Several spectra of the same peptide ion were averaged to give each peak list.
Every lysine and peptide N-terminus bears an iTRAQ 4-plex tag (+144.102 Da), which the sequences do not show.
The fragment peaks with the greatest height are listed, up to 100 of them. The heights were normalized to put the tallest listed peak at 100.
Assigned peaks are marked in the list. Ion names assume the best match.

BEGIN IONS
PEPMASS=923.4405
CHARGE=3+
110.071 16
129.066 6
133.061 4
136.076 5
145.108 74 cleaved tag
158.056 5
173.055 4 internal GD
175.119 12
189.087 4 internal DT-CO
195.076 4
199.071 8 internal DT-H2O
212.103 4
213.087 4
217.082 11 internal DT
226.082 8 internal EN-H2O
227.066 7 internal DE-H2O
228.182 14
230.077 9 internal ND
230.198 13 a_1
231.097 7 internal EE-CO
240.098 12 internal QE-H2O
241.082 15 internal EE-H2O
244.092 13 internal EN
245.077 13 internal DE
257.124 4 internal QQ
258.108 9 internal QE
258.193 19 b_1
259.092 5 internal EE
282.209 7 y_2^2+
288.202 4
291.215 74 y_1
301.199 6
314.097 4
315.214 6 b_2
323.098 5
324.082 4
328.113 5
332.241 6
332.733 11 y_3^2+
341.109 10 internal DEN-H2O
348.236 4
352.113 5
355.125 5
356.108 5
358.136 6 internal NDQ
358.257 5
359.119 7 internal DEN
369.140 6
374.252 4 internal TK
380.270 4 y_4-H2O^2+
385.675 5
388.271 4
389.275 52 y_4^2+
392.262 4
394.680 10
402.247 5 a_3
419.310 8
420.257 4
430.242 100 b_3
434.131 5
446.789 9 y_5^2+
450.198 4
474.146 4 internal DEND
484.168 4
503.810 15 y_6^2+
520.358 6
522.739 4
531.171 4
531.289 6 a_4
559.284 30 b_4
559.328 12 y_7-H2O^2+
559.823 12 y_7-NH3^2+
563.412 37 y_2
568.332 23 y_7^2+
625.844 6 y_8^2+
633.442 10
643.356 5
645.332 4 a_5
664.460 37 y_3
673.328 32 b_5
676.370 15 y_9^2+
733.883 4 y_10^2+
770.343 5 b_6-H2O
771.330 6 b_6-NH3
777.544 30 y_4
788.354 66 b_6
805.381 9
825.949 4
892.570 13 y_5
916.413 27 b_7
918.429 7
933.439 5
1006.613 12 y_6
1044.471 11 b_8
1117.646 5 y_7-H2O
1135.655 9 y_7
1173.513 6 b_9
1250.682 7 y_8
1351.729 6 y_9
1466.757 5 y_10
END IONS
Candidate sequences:
1. IGDENDQQEEDTDENDLTKK (near certain)
Share of listed intensity explained: 81%
Bonds covered: 19 of 19
Order not fixed by the main ion series: none

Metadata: Sample origin: Plasmodium falciparum. Spectra were acquired by HCD fragmentation.